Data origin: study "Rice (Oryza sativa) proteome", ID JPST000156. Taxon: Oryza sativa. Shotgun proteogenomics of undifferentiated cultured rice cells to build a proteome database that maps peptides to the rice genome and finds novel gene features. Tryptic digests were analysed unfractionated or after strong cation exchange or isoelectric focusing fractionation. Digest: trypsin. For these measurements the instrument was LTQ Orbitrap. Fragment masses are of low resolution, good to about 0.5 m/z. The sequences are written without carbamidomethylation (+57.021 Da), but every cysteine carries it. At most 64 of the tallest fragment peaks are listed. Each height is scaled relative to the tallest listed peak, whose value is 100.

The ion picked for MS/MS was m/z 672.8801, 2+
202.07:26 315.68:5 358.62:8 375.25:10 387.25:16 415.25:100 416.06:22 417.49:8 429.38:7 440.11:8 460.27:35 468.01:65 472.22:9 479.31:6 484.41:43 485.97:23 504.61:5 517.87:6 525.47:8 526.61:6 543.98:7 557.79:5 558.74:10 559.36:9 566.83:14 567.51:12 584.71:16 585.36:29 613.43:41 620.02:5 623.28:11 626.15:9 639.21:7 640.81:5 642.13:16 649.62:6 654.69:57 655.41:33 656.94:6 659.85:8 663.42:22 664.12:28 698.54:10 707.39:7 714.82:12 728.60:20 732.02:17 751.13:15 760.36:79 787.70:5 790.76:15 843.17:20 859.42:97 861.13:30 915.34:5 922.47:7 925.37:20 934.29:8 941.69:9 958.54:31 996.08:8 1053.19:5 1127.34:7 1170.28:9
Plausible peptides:
- DLGTVVFEPLVR, near certain, 99%
Modifications: none | Chemical formula: C62H101N15O18 | Monoisotopic mass: 1343.7449 Da | Precursor error: +0.6 ppm | Bond coverage: 6 of 11 | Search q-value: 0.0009 | Source protein: OSJNBa0041M06.2 protein (OSJNBa0041M06.2, A3ASF7) | Protein's organism: Oryza sativa | Precursor neutral mass: 1343.746 Da | Order taken from the database: D1-L2, G3-T4, P9-R12
Ions assigned: 484.41 y4, 613.43 y5, 760.36 y6, 859.42 y7, 958.54 y8, 558.74 y10^2+, 585.36 b6, 387.25 y3 or b4, 664.12 parent-H2O^2+